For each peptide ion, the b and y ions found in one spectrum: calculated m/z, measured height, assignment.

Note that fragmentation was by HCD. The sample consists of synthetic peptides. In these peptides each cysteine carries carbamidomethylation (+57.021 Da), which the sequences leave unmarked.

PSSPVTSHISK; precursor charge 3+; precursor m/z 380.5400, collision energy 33
(147.113 : 39.0) "y1"
(185.092 : 55.0) "b2"
(234.145 : 54.0) "y2"
(242.648 : 15.0) "y4++"
(272.124 : 32.0) "b3"
(286.164 : 6.0) "y5++"
(336.687 : 5.0) "y6++"
(347.229 : 29.0) "y3"
(369.177 : 23.0) "b4"
(386.222 : 5.0) "y7++"
(434.748 : 47.0) "y8++"
(468.245 : 12.0) "b5"
(478.264 : 6.0) "y9++"
(484.288 : 20.0) "y4"
(571.320 : 33.0) "y5"
(672.367 : 100.0) "y6"
(771.436 : 40.0) "y7"
(868.489 : 22.0) "y8"

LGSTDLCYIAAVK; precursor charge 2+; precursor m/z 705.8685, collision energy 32
(147.113 : 31.0) "y1"
(171.113 : 47.0) "b2"
(246.181 : 21.0) "y2"
(258.145 : 18.0) "b3"
(317.218 : 28.0) "y3"
(359.193 : 2.0) "b4"
(388.255 : 56.0) "y4"
(412.720 : 3.0) "y7++"
(469.262 : 3.0) "y8++"
(474.219 : 17.0) "b5"
(501.340 : 24.0) "y5"
(577.300 : 7.0) "y10++"
(587.304 : 4.0) "b6"
(664.403 : 47.0) "y6"
(747.334 : 1.0) "b7"
(824.433 : 100.0) "y7"
(910.398 : 5.0) "b8"
(937.518 : 52.0) "y8"
(1023.482 : 2.0) "b9"
(1052.544 : 58.0) "y9"
(1094.519 : 2.0) "b10"
(1153.592 : 23.0) "y10"
(1240.624 : 12.0) "y11"
(1297.646 : 33.0) "y12"

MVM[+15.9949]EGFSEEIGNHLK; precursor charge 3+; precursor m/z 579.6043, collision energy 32
(147.113 : 38.0) "y1"
(231.116 : 29.0) "b2"
(260.197 : 18.0) "y2"
(284.664 : 5.0) "y5++"
(341.206 : 12.0) "y6++"
(378.152 : 15.0) "b3"
(397.256 : 15.0) "y3"
(405.727 : 3.0) "y7++"
(507.194 : 4.0) "b4"
(511.299 : 11.0) "y4"
(513.764 : 11.0) "y9++"
(564.216 : 11.0) "b5"
(568.320 : 100.0) "y5"
(587.299 : 6.0) "y10++"
(615.809 : 13.0) "y11++"
(680.331 : 30.0) "y12++"
(681.404 : 42.0) "y6"
(711.284 : 9.0) "b6"
(753.848 : 26.0) "y13++"
(798.316 : 4.0) "b7"
(803.383 : 3.0) "y14++"
(810.447 : 32.0) "y7"
(927.359 : 3.0) "b8"
(939.489 : 16.0) "y8"
(1026.521 : 26.0) "y9"
(1056.401 : 2.0) "b9"
(1173.590 : 7.0) "y10"
(1230.611 : 17.0) "y11"
(1359.654 : 5.0) "y12"

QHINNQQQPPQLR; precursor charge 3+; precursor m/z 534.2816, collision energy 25
(175.119 : 2.0) "y1"
(257.161 : 1.0) "y4++"
(266.125 : 2.0) "b2"
(304.151 : 5.0) "b5++"
(305.687 : 24.0) "y5++"
(368.180 : 13.0) "b6++"
(379.209 : 2.0) "b3"
(432.210 : 16.0) "b7++"
(433.746 : 1.0) "y7++"
(493.252 : 3.0) "b4"
(496.239 : 9.0) "b8++"
(513.314 : 10.0) "y4"
(607.295 : 6.0) "b5"
(610.367 : 100.0) "y5"
(735.353 : 9.0) "b6"
(738.426 : 20.0) "y6"
(863.412 : 8.0) "b7"
(866.484 : 5.0) "y7"
(991.470 : 5.0) "b8"

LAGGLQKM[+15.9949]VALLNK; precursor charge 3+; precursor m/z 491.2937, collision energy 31
(147.113 : 24.0) "y1"
(185.128 : 55.0) "b2"
(242.150 : 9.0) "b3"
(261.156 : 60.0) "y2"
(299.171 : 11.0) "b4"
(374.240 : 30.0) "y3"
(402.736 : 1.0) "y7++"
(408.226 : 2.0) "b8++"
(412.255 : 2.0) "b5"
(457.760 : 5.0) "b9++"
(466.784 : 6.0) "y8++"
(487.324 : 27.0) "y4"
(493.279 : 2.0) "b10++"
(530.813 : 6.0) "y9++"
(540.314 : 1.0) "b6"
(558.361 : 27.0) "y5"
(587.355 : 6.0) "y10++"
(615.866 : 7.0) "y11++"
(644.376 : 100.0) "y12++"
(657.429 : 14.0) "y6"
(668.409 : 7.0) "b7"
(679.895 : 83.0) "y13++"
(804.465 : 13.0) "y7"
(815.444 : 5.0) "b8"
(914.513 : 14.0) "b9"
(932.560 : 16.0) "y8"
(985.550 : 13.0) "b10"
(1060.618 : 6.0) "y9"
(1098.634 : 7.0) "b11"

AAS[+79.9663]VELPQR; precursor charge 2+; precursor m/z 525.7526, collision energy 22
(143.081 : 14.0) "b2"
(175.119 : 5.0) "y1"
(303.178 : 3.0) "y2"
(310.080 : 12.0) "b3"
(321.682 : 2.0) "y5++"
(400.230 : 100.0) "y3"
(454.716 : 4.0) "y7++"
(490.234 : 4.0) "y8++"
(513.314 : 48.0) "y4"
(538.191 : 18.0) "b5"
(642.357 : 80.0) "y5"
(651.275 : 9.0) "b6"
(741.425 : 14.0) "y6"
(908.424 : 18.0) "y7"

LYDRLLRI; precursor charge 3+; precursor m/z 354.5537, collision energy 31
(132.102 : 3.0) "y1"
(288.203 : 8.0) "y2"
(335.740 : 26.0) "y5++"
(393.253 : 21.0) "y6++"
(401.287 : 17.0) "y3"
(474.785 : 100.0) "y7++"
(514.371 : 11.0) "y4"
(548.283 : 5.0) "b4"
(661.367 : 11.0) "b5"

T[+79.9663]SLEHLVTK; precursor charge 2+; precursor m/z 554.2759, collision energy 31
(147.113 : 66.0) "y1"
(248.160 : 91.0) "y2"
(269.053 : 1.0) "b2"
(299.190 : 3.0) "y5++"
(347.229 : 23.0) "y3"
(363.711 : 4.0) "y6++"
(382.137 : 1.0) "b3"
(420.253 : 28.0) "y7++"
(460.313 : 22.0) "y4"
(463.769 : 19.0) "y8++"
(597.372 : 47.0) "y5"
(726.414 : 100.0) "y6"
(839.499 : 24.0) "y7"
(926.531 : 30.0) "y8"